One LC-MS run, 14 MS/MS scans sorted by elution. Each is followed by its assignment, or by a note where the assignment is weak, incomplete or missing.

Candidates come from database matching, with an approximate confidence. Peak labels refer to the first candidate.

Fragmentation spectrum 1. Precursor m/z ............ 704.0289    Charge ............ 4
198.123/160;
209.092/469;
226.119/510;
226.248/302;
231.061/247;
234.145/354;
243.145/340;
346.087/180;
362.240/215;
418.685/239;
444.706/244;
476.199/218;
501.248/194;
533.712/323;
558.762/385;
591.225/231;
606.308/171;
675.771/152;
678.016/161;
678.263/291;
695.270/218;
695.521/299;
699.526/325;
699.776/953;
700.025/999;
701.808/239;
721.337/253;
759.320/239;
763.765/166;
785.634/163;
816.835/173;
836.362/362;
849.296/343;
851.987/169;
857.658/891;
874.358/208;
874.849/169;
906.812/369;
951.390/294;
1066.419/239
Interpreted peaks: none
Ranked matches: unidentified

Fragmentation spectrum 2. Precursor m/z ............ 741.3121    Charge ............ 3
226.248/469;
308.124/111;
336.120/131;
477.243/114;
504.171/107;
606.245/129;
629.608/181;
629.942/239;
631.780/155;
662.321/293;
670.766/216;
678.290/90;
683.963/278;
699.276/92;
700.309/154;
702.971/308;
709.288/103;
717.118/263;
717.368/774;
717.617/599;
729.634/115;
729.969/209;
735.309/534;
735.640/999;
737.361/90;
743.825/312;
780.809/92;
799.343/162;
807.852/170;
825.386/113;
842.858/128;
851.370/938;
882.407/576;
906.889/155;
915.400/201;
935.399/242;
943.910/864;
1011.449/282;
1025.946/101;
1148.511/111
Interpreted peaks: y4 at 477.243, y6 +GQ at 662.321, y7 +Y at 825.386, y8 +G at 882.407, y9 +E at 1011.449, y10 +H at 1148.511, y11(2+) +N at 631.780, y12(2+) +H at 700.309, y13(2+) +S at 743.825, y14(2+) +Q at 807.852, y15(2+) +S at 851.370, y16(2+) +Q at 915.400, y17(2+) +G at 943.910, y17(3+) at 629.608, y18(3+) +Y at 683.963, y19(3+) +G at 702.971, b3 +N[Deamidated]GY at 336.120, b11(2+) at 606.245, b12(2+) +E at 670.766, b13(2+) +G at 699.276, b14(2+) +Y at 780.809, y14-NH3(2+) at 799.343, y15-NH3(2+) at 842.858, y16-NH3(2+) at 906.889, y17-NH3(2+) at 935.399, b5-NH3 at 504.171, a3 at 308.124, p-H2O(3+) at 735.309, p-NH3(3+) at 735.640, y17(3+) iso1 at 629.942
Ranked matches:
1. N[Deamidated]GYGQSQSHNHEGYGQSQSR, 0.95

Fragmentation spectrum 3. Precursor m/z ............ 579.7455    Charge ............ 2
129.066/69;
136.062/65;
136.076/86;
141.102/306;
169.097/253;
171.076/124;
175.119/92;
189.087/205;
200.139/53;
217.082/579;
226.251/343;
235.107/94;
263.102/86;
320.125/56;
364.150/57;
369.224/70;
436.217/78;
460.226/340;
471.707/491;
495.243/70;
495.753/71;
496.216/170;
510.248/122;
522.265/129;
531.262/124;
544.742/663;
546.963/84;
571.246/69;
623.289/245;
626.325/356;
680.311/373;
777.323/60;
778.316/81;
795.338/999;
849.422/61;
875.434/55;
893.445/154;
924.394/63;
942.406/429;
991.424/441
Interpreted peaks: y1 +R at 175.119, y4 +GNN at 460.226, y5 +Y at 623.289, y6 +G at 680.311, y7 +N[Deamidated] at 795.338, y8 +F at 942.406, y8(2+) at 471.707, b2 +TD at 217.082, b3 +F at 364.150, y7-NH3 at 778.316, a2 at 189.087, internal-DF-CO at 235.107, internal-DF at 263.102, internal-FN[Deamidated]G at 320.125, Y immonium at 136.076
Ranked matches:
1. TDFN[Deamidated]GYGNNR, 0.99

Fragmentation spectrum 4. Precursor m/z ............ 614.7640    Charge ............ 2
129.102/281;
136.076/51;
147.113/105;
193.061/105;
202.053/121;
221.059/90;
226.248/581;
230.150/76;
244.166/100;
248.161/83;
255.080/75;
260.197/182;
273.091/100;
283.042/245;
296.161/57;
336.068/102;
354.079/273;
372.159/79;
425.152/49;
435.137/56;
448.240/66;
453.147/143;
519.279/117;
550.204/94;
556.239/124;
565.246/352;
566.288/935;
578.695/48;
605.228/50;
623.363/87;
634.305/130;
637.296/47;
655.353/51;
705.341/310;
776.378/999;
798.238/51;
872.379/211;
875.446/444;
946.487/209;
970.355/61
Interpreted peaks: y1 +K at 147.113, y2 +T at 248.161, y4 +AE at 448.240, y5 +A at 519.279, y6 +D at 634.305, y7 +A at 705.341, y8 +A at 776.378, y9 +V at 875.446, y10 +A at 946.487, b2 +C[Trioxidation]M at 283.042, b3 +A at 354.079, b4 +V at 453.147, y1-H2O at 129.102, y2-H2O at 230.150, b3-H2O at 336.068, b4-H2O at 435.137, a4 at 425.152
Ranked matches:
1. C[Trioxidation]MAVAADAAETK, 0.90

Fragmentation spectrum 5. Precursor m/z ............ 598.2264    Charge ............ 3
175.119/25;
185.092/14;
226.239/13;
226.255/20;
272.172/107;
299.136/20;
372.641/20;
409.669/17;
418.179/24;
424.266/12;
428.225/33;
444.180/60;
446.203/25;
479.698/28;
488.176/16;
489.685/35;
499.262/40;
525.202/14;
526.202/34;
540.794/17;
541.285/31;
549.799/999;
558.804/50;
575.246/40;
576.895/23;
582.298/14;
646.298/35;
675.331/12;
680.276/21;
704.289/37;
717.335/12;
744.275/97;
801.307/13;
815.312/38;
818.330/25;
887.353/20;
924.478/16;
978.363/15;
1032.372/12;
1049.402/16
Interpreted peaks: y1 +R at 175.119, y2 +P at 272.172, y4 +SS[Phospho] at 526.202, y6 +M[Oxidation]A at 744.275, y6(2+) at 372.641, y7 +A at 815.312, y8(2+) +C[Carbamidomethyl] at 488.176, b2 +PS at 185.092, b3 +N at 299.136, b4 +F at 446.203, b5 +E at 575.246, b6 +E at 704.289, b7 +N at 818.330, b8 +C[Carbamidomethyl] at 978.363, b9 +A at 1049.402, y4-H3PO4 at 428.225, y5-H3PO4 at 499.262, y6-H3PO4 at 646.298, y6-CH4SO at 680.276, y7-H3PO4 at 717.335, b7-NH3 at 801.307, b9-NH3 at 1032.372, p-CH4SO(3+) at 576.895
Ranked matches:
1. PSNFEENC[Carbamidomethyl]AM[Oxidation]ASS[Phospho]PR, 0.75
2. PSNFEENC[Carbamidomethyl]AM[Oxidation]AS[Phospho]SPR, 0.25
The peaks do not settle the modification site.

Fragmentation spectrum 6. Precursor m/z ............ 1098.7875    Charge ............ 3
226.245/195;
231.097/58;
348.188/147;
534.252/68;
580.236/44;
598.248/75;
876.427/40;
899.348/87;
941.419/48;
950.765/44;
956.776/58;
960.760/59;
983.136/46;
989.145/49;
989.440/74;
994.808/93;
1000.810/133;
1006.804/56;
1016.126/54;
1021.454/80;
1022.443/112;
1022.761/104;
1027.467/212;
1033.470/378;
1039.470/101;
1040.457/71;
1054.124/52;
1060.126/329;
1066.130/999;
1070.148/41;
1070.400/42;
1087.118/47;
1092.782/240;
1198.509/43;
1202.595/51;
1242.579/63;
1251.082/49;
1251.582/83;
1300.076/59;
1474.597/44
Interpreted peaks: y3 +SNK at 348.188, y5 +AD at 534.252, y8 +PS[Phospho]T at 899.348, y24(2+) at 1300.076, b2 +TE at 231.097, b23(2+) at 1198.509, y24-H3PO4(2+) at 1251.082, b7-H3PO4 at 598.248, p-H3PO4(3+) at 1066.130, p-H2O(3+) at 1092.782, y24-H3PO4(2+) iso1 at 1251.582
Ranked matches:
1. TESGPGS[Phospho]PSHLSNRPS[Phospho]SGGSVTRPS[Phospho]TADSNK, 0.25
2. TES[Phospho]GPGSPS[Phospho]HLSNRPSSGGSVTRPS[Phospho]TADSNK, 0.05
3. TES[Phospho]GPGSPSHLS[Phospho]NRPSSGGSVTRPS[Phospho]TADSNK, 0.05
4. TES[Phospho]GPGSPSHLSNRPS[Phospho]SGGSVTRPS[Phospho]TADSNK, 0.05
The peaks do not settle the modification site.

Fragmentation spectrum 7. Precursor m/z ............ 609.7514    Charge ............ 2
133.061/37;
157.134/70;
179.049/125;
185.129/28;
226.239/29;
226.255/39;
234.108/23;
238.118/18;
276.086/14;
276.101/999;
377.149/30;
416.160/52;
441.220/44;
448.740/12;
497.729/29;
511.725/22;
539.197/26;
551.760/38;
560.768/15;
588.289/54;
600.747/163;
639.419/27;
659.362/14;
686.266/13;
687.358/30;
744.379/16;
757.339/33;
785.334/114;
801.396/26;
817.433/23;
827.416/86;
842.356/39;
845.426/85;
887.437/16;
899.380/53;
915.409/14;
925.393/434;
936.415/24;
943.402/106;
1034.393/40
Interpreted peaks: y1 +C[Carbamidomethyl] at 179.049, y2 +P at 276.101, y3 +T at 377.149, b4 at 539.197, b5 +F at 686.266, b6 +V at 785.334, b7 +G at 842.356, b8 +T at 943.402, y4-H2O at 416.160, b4-H3PO4 at 441.220, b5-H3PO4 at 588.289, b6-H3PO4 at 687.358, b7-H3PO4 at 744.379, b8-H3PO4 at 845.426, b8-H2O at 925.393, b9-H2O(2+) at 511.725, a6 at 757.339, a8 at 915.409, p-H3PO4(2+) at 560.768, p-H2O(2+) at 600.747
Ranked matches:
1. S[Phospho]RNTFVGTPC[Carbamidomethyl], 0.60
2. SRNT[Phospho]FVGTPC[Carbamidomethyl], 0.35
The peaks do not settle the modification site.

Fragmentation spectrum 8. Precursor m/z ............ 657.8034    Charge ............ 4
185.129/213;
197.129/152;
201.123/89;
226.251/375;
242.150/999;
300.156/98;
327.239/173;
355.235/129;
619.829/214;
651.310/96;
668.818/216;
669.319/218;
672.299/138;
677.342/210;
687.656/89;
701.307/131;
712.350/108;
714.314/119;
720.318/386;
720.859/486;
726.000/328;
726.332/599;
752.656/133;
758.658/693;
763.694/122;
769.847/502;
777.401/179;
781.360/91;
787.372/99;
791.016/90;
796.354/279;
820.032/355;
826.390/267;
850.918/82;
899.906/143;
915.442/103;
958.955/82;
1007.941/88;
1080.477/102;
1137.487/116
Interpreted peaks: y11(2+) at 668.818, y12(2+) +N[Deamidated] at 726.332, y13(2+) +S at 769.847, y14(2+) +I at 826.390, y15(2+) +M[Oxidation] at 899.906, y17(2+) +SE at 1007.941, y17(3+) at 672.299, y18(3+) +S at 701.307, y19(3+) +G at 720.318, y20(2+) +D at 1137.487, y20(3+) at 758.658, y21(3+) +I at 796.354, y22(3+) +A at 820.032, b3 +GLA at 242.150, b4 +I at 355.235, y11-H3PO4(2+) at 619.829, y12-H3PO4(2+) at 677.342, y13-H3PO4(2+) at 720.859, y14-H3PO4(2+) at 777.401, y15-H3PO4(2+) at 850.918, y16-H3PO4(2+) at 915.442, y17-H3PO4(2+) at 958.955, a4 at 327.239, internal-LA at 185.129, internal-IS at 201.123, internal-AID at 300.156, y11(2+) iso1 at 669.319
Ranked matches:
1. GLAIDGSSEM[Oxidation]ISN[Deamidated]GSGHRPQS[Phospho]FKR, 0.65

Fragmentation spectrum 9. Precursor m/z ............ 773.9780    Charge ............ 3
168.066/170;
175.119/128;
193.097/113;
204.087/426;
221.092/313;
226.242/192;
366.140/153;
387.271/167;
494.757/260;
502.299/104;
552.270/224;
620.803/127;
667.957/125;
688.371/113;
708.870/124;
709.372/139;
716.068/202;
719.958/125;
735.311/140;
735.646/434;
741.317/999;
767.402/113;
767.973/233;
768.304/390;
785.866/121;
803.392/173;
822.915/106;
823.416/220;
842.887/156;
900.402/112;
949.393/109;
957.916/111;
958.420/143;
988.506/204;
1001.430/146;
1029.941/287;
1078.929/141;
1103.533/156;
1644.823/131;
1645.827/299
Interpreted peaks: y1 +R at 175.119, y3 +VL at 387.271, y4 +D at 502.299, y7 +DAD at 803.392, y9 +GK at 988.506, y9(2+) at 494.757, y10 +N[Deamidated] at 1103.533, y10(2+) at 552.270, y11(2+) +H at 620.803, y16(2+) at 949.393, y19(2+) +GSD at 1078.929, b2 +YG at 221.092, y14-H3PO4(2+) at 785.866, y15-H3PO4(2+) at 842.887, y16-H3PO4(2+) at 900.402, y17-H3PO4(2+) at 957.916, y18-H3PO4(2+) at 1001.430, y19-H3PO4(2+) at 1029.941, a2 at 193.097, p-H3PO4(3+) at 741.317, p-H2O(3+) at 767.973, p-NH3(3+) at 768.304, y17-H3PO4(2+) iso1 at 958.420
Ranked matches:
1. YGSDDNNS[Phospho]FHN[Deamidated]GKDADDVLR, 0.90

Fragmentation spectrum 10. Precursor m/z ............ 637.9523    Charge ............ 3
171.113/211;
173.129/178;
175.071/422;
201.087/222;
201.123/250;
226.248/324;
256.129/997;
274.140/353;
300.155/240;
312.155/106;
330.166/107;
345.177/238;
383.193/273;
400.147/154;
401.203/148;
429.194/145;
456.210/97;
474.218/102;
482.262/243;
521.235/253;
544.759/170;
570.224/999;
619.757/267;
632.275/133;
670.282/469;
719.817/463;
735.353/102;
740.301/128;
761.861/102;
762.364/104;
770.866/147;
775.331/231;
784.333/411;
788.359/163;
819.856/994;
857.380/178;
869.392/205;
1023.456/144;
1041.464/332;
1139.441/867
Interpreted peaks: y3 +HED at 400.147, y6 +PYK at 788.359, y9 +PSS[Phospho] at 1139.441, y9(2+) at 570.224, y10(2+) +V at 619.757, y11(2+) +T at 670.282, y12(2+) +V at 719.817, y13(2+) +E at 784.333, y14(2+) +A at 819.856, y15(2+) +V at 869.392, b2 +SS at 175.071, b3 +V at 274.140, b4 +A at 345.177, b5 +E at 474.218, y7-H3PO4 at 857.380, y7-H3PO4(2+) at 429.194, y9-H3PO4 at 1041.464, y9-H3PO4(2+) at 521.235, y13-H3PO4(2+) at 735.353, y13-H2O(2+) at 775.331, y14-H3PO4(2+) at 770.866, b3-H2O at 256.129, b5-H2O at 456.210, p-NH3(3+) at 632.275, internal-VA at 171.113, internal-VT-CO at 173.129, internal-AE at 201.087, internal-VT at 201.123, internal-VAE at 300.155, internal-EVT-H2O at 312.155, internal-EVT at 330.166, internal-AEVT at 401.203, internal-PSS[Phospho]PYK at 740.301
Ranked matches:
1. SSVAEVTVPSS[Phospho]PYKHED, 0.98

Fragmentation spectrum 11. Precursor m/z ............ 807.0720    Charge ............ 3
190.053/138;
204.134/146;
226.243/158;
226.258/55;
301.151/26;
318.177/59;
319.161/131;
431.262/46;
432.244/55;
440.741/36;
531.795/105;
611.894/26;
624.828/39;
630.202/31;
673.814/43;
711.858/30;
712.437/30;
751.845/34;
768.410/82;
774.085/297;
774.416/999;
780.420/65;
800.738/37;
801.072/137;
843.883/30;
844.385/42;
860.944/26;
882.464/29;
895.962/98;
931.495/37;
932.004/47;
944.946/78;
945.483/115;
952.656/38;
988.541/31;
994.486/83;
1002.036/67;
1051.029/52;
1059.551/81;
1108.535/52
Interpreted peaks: y2 +GK at 204.134, y3 +N[Deamidated] at 319.161, y4 +I at 432.244, b8(2+) at 440.741, b12(2+) at 673.814, b18(2+) at 944.946, b19(2+) +V at 994.486, b20(2+) +I at 1051.029, b21(2+) +N[Deamidated] at 1108.535, y3-H2O at 301.151, b10-H3PO4(2+) at 531.795, b12-H3PO4(2+) at 624.828, b14-H3PO4(2+) at 711.858, b14-H2O(2+) at 751.845, b16-H2O(2+) at 843.883, b16-NH3(2+) at 844.385, b18-H3PO4(2+) at 895.962, b19-H3PO4(2+) at 945.483, b20-H3PO4(2+) at 1002.036, b21-H3PO4(2+) at 1059.551, p-H3PO4(3+) at 774.416, p-H2O(3+) at 801.072
Ranked matches:
1. RNTPAPSRIS[Phospho]GESSPSLAVIN[Deamidated]GK, 0.90

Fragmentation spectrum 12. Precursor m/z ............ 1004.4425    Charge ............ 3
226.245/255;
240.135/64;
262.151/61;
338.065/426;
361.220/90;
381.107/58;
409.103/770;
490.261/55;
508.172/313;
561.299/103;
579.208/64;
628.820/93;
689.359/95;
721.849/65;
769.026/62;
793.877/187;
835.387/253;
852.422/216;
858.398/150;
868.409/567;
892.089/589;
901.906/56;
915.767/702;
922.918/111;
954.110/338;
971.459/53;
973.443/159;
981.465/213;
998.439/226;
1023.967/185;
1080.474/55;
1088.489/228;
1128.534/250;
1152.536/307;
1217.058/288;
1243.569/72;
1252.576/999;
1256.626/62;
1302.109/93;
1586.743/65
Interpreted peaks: y2 +SR at 262.151, y3 +V at 361.220, y4 +E at 490.261, y5 +A at 561.299, y6 +Q at 689.359, y7 +Y at 852.422, y8 +E at 981.465, y9 +F at 1128.534, y10 +K at 1256.626, y10(2+) at 628.820, y12(2+) +GE at 721.849, y14 +GS at 1586.743, y14(2+) at 793.877, y15(2+) +E at 858.398, y16(2+) +E at 922.918, y17(2+) +T at 973.443, y18(2+) +T at 1023.967, y19(2+) +E at 1088.489, y20(2+) +K at 1152.536, y21(2+) +E at 1217.058, y22(2+) +A at 1252.576, y23(2+) +V at 1302.109, y24(3+) +A at 892.089, y25(3+) +A at 915.767, y26(3+) +D at 954.110, b3 +C[Trioxidation]DA at 338.065, b4 +A at 409.103, b5 +V at 508.172, b6 +A at 579.208, y7-NH3 at 835.387, y22-H2O(2+) at 1243.569, a4 at 381.107, p-H2O(3+) at 998.439
Ranked matches:
1. C[Trioxidation]DAAVAEKETTEEGSGEKFEYQAEVSR, 0.85

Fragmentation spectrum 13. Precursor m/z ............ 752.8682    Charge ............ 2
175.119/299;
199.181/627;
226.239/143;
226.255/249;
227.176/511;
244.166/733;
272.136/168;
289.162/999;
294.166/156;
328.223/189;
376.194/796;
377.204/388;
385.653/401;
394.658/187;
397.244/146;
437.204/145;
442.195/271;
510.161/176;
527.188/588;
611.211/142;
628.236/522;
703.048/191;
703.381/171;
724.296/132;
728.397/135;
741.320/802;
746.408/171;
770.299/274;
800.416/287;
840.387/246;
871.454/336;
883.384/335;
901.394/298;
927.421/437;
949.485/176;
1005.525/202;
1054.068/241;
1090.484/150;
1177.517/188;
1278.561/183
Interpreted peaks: y1 +R at 175.119, y2 +N at 289.162, y3 +S at 376.194, y4 +C[Trioxidation] at 527.188, y5 +T at 628.236, y6 +L at 741.320, y7 +V at 840.387, y8 +S at 927.421, y9 +Y at 1090.484, y10 +S at 1177.517, y11 +T at 1278.561, b2 +LL at 227.176, b3 +T at 328.223, y2-NH3 at 272.136, y4-NH3 at 510.161, y5-NH3 at 611.211, y6-NH3 at 724.296, b4-H2O at 397.244, b7-H2O at 746.408, a2 at 199.181, internal-SYSV at 437.204
Ranked matches:
1. LLTSYSVLTC[Trioxidation]SNR, 0.90

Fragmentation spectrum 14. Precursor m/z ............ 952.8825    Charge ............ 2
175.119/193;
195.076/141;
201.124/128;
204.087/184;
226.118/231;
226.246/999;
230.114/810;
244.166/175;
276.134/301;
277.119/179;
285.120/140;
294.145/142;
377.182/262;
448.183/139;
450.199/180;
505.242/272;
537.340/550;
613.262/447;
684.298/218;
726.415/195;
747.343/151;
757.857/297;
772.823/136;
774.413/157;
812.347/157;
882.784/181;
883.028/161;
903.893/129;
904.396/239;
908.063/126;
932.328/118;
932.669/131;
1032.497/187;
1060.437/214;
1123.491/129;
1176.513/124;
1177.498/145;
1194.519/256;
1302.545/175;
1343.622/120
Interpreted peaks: y2 +QF at 294.145, b2 +TQ at 230.114, b3 +F at 377.182, b4 +Q at 505.242, b7 +GGQ at 747.343, b11 at 1123.491, b12 +A at 1194.519, y2-H2O at 276.134, y2-NH3 at 277.119, y4-H2O at 450.199, b12-H2O at 1176.513, b12-NH3 at 1177.498, p-H3PO4(2+) at 903.893, p-H3PO4(2+) iso1 at 904.396
Ranked matches:
1. TQFQGGQN[Deamidated]GGFAY[Phospho]SSQF, 0.55
2. TQFQGGQNGGFAYS[Phospho]SQF via the M+1 peak, 0.20
3. TQFQGGQNGGFAYSS[Phospho]QF via the M+1 peak, 0.05

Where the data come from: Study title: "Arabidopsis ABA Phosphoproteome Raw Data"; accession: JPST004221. The sample comes from Arabidopsis thaliana. The study tracks how the Arabidopsis phosphoproteome responds to abscisic acid over time in shoots and roots. Two-week-old wild-type Col-0 seedlings were treated with 50 µM ABA for 0, 15, 30 and 90 min, with three independent biological replicates per condition. Phosphopeptides enriched by HAMMOC (hydroxy acid-modified metal oxide chromatography); label-free quantification by data-dependent acquisition on a Q Exactive. Sample details: strain: Col-0; genotype: wild type; material: shoot; treatment: abscisic acid (ABA); dose: 50 µM; time: 90 min; extract: phosphopeptide enrichment (HAMMOC). Digestion enzyme: trypsin. The instrument in this experiment was Q Exactive; ions were fragmented by HCD.